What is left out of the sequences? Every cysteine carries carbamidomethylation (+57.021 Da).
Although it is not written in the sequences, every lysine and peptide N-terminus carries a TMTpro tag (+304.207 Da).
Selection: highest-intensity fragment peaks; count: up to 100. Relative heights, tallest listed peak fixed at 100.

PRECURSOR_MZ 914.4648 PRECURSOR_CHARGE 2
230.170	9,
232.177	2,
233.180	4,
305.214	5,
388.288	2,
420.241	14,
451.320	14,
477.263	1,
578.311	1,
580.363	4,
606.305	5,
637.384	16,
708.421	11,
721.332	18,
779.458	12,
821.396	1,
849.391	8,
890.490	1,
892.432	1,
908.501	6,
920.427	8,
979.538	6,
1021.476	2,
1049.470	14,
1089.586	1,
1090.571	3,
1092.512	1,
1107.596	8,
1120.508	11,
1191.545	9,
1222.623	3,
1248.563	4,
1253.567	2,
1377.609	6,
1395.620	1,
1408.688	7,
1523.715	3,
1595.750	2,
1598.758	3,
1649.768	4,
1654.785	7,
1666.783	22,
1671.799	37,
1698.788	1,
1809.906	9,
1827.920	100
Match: DGEDQAEAAGEK
Reliability: 0.99
Also possible: none in contention
Modified residues: only the fixed ones | Explained intensity: 73% | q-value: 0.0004 | Source protein: Hepatoma-derived growth factor (HDGF, A0A9F5IPN4) | Position in protein: 137-148 | Organism: Python bivittatus | Observed mass: 1826.915 Da | Order not shown by the fragments: none
Ion assignments: 451.320 y_1, 580.363 y_2, 637.384 y_3, 708.421 y_4, 779.458 y_5, 908.501 y_6, 979.538 y_7, 1107.596 y_8, 1222.623 y_9, 1408.688 y_11, 420.241 b_1, 477.263 b_2, 606.305 b_3, 721.332 b_4, 849.391 b_5, 920.427 b_6, 1049.470 b_7, 1120.508 b_8, 1191.545 b_9, 1248.563 b_10, 1377.609 b_11, 890.490 y_6-H2O, 1089.586 y_8-H2O, 1090.571 y_8-NH3, 578.311 a_3, 821.396 a_5, 892.432 a_6, 1021.476 a_7, 1092.512 a_8, 1827.920 precursor, 305.214 intact tag

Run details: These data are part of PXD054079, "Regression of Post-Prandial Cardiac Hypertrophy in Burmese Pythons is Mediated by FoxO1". Sample: Python bivittatus. Sample details: material: heart ventricle tissue; mixed: pooled feeding timepoints (TMT multiplex). The proteins were cleaved with trypsin. The experiment used Q Exactive HF-X as its mass spectrometer. Note that fragments of known charge are reported as if singly charged.